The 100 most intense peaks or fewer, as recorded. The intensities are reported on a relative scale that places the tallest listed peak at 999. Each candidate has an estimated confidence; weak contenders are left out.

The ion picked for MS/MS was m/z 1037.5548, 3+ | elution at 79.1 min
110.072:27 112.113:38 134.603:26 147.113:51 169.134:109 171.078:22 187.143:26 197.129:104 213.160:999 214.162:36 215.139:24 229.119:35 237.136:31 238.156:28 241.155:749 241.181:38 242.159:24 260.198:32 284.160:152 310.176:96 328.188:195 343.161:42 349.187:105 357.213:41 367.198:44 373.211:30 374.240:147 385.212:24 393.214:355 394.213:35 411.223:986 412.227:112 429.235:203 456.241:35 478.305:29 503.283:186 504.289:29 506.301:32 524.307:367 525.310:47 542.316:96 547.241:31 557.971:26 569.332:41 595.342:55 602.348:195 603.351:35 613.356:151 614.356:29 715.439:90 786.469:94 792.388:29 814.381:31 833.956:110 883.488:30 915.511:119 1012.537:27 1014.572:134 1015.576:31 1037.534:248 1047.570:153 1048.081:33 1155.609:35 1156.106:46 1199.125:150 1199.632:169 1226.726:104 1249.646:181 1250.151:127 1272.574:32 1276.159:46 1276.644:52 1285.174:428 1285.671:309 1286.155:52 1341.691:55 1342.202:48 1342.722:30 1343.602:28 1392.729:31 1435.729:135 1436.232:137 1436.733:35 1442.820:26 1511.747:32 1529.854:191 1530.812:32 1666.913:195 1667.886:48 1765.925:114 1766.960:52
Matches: {"(+26)-TLSTIATSTDAASVVHSTDLVVEAIVENLK": "85%"}
Mods: an acetaldehyde adduct on the N-terminus; Theoretical neutral mass: 3109.6394 Da; Mass error: +1.0 ppm; Bonds covered: 22 of 29; From protein: Hydroxyacyl-coenzyme A dehydrogenase, mitochondrial (HADH, Q16836); Species: Homo sapiens; Measured neutral mass: 3109.643 Da; Order not shown by the fragments: T1-L2, T9-D10, A11-V14, T18-D19, L20-V21
Identified fragments: y1 at 147.113 | y2 at 260.198 | y3 at 374.240 | y4 at 503.283 | y5 at 602.348 | y6 at 715.439 | y7 at 786.469 | y8 at 915.511 | y9 at 1014.572 | y11 at 1226.726 | y13 at 1442.820 | y14 at 1529.854 | y15 at 1666.913 | y15 2+ at 833.956 | y16 2+ at 883.488 | y20 2+ at 1047.570 | y22 2+ at 1155.609 | y23 2+ at 1199.125 | y24 2+ at 1249.646 | y25 2+ at 1285.174 | y26 2+ at 1341.691 | y28 2+ at 1435.729 | b2 at 241.155 | b3 at 328.188 | b4 at 429.235 | b5 at 542.316 | b6 at 613.356 | y3-NH3 at 357.213 | y25-H2O 2+ at 1276.159 | y25-NH3 2+ at 1276.644 | b3-H2O at 310.176 | b4-H2O at 411.223 | b5-H2O at 524.307 | b6-H2O at 595.342 | a2 at 213.160 | int(TI-CO) at 187.143 | int(TI-H2O) at 197.129 | int(TI) at 215.139 | int(DL) at 229.119 | int(VH) at 237.136 | int(VEN) at 343.161 | immonium H at 110.072 | a2 M+1 at 214.162 | b2 M+1 at 242.159 | b4-H2O M+1 at 412.227 | y4 M+1 at 504.289 | b5-H2O M+1 at 525.310 | y5 M+1 at 603.351 | b6 M+1 at 614.356 | y9 M+1 at 1015.576 | y22 2+ M+1 at 1156.106 | y23 2+ M+1 at 1199.632 | y24 2+ M+1 at 1250.151 | y25 2+ M+1 at 1285.671 | y26 2+ M+1 at 1342.202 | y28 2+ M+1 at 1436.232 | y28 2+ M+2 at 1436.733

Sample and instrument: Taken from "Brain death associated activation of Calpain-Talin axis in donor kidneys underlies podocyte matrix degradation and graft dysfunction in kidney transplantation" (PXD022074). Species: Homo sapiens. Conditions of this sample: run type: fraction series; material: kidney cortex biopsy, pooled; fraction: gel slice 17. The enzyme used for digestion was trypsin. MS instrument: Q Exactive HF.